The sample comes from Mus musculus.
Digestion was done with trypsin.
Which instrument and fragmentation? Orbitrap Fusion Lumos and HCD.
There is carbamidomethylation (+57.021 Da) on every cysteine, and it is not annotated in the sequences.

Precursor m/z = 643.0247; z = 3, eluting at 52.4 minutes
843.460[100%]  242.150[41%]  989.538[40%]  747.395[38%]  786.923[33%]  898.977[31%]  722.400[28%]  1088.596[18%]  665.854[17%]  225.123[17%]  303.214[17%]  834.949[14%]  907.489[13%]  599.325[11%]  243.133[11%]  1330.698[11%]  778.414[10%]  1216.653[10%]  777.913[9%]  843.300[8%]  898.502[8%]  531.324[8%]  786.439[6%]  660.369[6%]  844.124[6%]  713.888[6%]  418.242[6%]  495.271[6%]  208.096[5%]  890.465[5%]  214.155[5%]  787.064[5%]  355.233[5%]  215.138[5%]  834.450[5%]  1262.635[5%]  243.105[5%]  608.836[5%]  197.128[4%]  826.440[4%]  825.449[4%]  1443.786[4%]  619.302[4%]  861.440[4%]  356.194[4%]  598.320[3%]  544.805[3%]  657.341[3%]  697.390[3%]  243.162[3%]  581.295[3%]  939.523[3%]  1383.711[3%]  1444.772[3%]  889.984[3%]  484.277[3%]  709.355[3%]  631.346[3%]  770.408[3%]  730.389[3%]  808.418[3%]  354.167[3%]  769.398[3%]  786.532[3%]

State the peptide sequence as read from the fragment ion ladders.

The precursor is at m/z 643.0247, its charge is 3+, and its neutral mass is 1926.052 Da.

With water plus a proton (19.018) as the starting point, the y ladder from the C-terminus reads:
y2 303.214: +284.196 = a gap that may be K + R (this step gives no order)
y3 418.242: +115.028 = D
y4 531.324: +113.082 = L/I
y5 660.369: +129.045 = E
y6 747.395: +87.026 = S
y ion 989.538: +242.143 = a gap that may be E + L/I, or K + N (this step gives no order)
y ion 1088.596: +99.058 = V
y ion 1216.653: +128.057 = Q
y ion 1330.698: +114.045 = N
y ion 1443.786: +113.088 = L/I
Going from the last y ion to the whole peptide (MH+): 483.27 = an unassigned stretch

b series, read from the N-terminus, beginning at a proton (1.007):
b2 242.150: +241.143 = a gap that may be L/I + Q (this step gives no order)
b3 355.233: +113.083 = L/I
b4 484.277: +129.044 = E

What the steps support is <gap 241.143>LELNQV<gap 242.143>SELD<gap 284.196>; they leave the rest open. L = Leu or Ile.

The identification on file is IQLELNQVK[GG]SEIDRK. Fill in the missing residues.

241.143 = IQ (calculated 241.143)
242.143 = K[GG] (calculated 242.138)
284.196 = RK (calculated 284.196)
Peptide mass: 1926.053 Da (calculated).

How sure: very strong
Fragment annotation:
- y13++, 843.46
- b2+, 242.15
- y7+, 989.54
- y6+, 747.40
- y12++, 786.92
- y14-NH3++, 898.98
- y11++, 722.40
- y8+, 1088.60
- y10++, 665.85
- b2-NH3+, 225.12
- y2+, 303.21
- y13-NH3++, 834.95
- y14++, 907.49
- int(LE), 243.13
- y10+, 1330.70
- y12-NH3++, 778.41
- y9+, 1216.65
- y12-H2O++, 777.91
- y14-H2O++, 898.50
- y4+, 531.32
- y5+, 660.37
- y11-NH3++, 713.89
- y3+, 418.24
- y7++, 495.27
- a2+, 214.16
- b3+, 355.23
- int(LE-CO), 215.14
- y13-H2O++, 834.45
- y9++, 608.84
- y11+, 1443.79
- int(LNQ), 356.19
- y8++, 544.81
- y10-NH3++, 657.34
- b4+, 484.28